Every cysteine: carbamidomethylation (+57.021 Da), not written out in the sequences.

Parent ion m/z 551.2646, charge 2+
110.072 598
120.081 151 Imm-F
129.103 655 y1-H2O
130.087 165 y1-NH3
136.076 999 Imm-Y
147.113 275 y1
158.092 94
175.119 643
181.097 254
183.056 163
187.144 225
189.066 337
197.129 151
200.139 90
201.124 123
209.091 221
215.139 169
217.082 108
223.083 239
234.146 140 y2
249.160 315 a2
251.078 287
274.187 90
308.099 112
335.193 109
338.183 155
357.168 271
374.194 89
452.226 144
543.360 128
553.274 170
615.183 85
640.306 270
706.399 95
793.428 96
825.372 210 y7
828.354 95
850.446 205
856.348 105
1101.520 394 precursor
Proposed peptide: LYSENFNSK
Estimated confidence: good
Other candidates: -
Modifications: none | Chemical formula: C49H72N12O17 | Error: +0.7 ppm | Share of listed intensity explained: 36% | Bond coverage: 3 of 8

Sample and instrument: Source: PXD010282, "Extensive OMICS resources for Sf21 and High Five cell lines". The study's record names Spodoptera frugiperda and Trichoplusia ni. Conditions of this sample: strain: Sf21; material: cells; extract: tryptic peptides, high pH reversed-phase prefractionated; method: MaxQuant Andromeda peak list, HCD FTMS. Digestion: trypsin. Processing: isotope clusters collapsed and converted to charge 1; other peaks left as measured.